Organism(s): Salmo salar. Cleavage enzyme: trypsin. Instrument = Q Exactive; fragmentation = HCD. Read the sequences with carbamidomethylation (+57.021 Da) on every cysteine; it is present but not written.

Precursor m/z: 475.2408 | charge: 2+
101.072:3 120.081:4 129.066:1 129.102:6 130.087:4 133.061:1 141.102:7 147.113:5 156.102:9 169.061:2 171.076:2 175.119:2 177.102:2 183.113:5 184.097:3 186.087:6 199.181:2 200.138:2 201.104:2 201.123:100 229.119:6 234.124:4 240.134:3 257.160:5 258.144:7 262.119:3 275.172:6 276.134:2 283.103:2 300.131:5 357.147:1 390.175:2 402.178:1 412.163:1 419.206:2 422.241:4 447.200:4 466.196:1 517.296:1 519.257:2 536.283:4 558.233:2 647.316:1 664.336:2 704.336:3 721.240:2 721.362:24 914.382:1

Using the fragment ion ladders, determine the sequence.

The precursor is at m/z 475.2408, its charge is 2+, and its neutral mass is 948.467 Da.

The y ladder begins at 19.018 (water plus a proton) and is read from the C-terminus:
y1 147.113: +128.095 = K
y2 275.172: +128.059 = Q
y3 422.241: +147.069 = F
y4 536.283: +114.042 = N
y5 664.336: +128.053 = Q
y6 721.362: +57.026 = G
How far from the last y ion to MH+? 228.11 = tentatively D + L/I, or E + V, or M + P, order unknown

Reading, N- to C-terminus: {228.11}GQNFQK (unresolved stretches are given as masses).

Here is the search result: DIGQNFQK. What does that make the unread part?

DI weighs 228.111, for the gap of 228.11.
Peptide mass: 948.466 Da (calculated).

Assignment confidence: 99%
Assignments: a(2) = 201.123 | y(6) = 721.362 | a(3) = 258.144 | y(1)-H2O = 129.102 | b(2) = 229.119 | int(GQ) = 186.087 | y(2) = 275.172 | y(1) = 147.113 | int(GQN) = 300.131 | y(2)-H2O = 257.160 | immonium F = 120.081 | y(4) = 536.283 | y(1)-NH3 = 130.087 | int(GQNF) = 447.200 | int(NF-CO) = 234.124 | y(3) = 422.241 | y(6)-NH3 = 704.336 | int(NF) = 262.119 | immonium Q = 101.072 | int(QNF) = 390.175 | int(FQ) = 276.134 | y(5) = 664.336 | y(4)-NH3 = 519.257 | y(5)-NH3 = 647.316